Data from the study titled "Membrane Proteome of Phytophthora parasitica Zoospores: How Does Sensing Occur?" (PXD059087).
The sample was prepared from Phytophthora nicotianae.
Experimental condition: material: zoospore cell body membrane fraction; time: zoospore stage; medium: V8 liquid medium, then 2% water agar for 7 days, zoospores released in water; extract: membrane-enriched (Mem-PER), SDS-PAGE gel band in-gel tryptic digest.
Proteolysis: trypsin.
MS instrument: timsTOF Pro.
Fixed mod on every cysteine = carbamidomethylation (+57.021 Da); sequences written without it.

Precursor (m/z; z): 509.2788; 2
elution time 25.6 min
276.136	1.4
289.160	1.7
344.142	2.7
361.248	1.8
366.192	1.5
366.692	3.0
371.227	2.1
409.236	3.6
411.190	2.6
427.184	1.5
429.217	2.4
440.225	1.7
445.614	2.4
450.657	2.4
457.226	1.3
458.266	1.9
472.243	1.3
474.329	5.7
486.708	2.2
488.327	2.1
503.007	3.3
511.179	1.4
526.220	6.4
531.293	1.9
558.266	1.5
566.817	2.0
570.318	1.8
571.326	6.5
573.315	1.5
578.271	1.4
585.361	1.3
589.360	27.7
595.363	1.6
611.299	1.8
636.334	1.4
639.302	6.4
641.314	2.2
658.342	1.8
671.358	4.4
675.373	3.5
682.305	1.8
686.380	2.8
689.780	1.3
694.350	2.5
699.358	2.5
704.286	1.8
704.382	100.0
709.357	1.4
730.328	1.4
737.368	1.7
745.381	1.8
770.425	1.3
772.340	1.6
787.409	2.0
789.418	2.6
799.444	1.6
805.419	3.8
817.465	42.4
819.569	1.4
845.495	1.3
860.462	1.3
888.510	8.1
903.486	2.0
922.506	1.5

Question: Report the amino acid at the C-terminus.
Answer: K (lysine).

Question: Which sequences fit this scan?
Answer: EALDDIITK
Match probability: 0.99

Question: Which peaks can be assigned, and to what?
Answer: 361.248 -> y3 | 409.236 -> y7^2 | 411.190 -> b4-H2O | 457.226 -> LDDI internal | 474.329 -> y4 | 526.220 -> b5-H2O | 589.360 -> y5 | 639.302 -> b6-H2O | 686.380 -> y6-H2O | 704.382 -> y6 | 799.444 -> y7-H2O | 817.465 -> y7 | 888.510 -> y8

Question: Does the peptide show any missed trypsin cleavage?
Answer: None were missed.

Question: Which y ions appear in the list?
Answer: y3, y4, y5, y6, y7 and y8.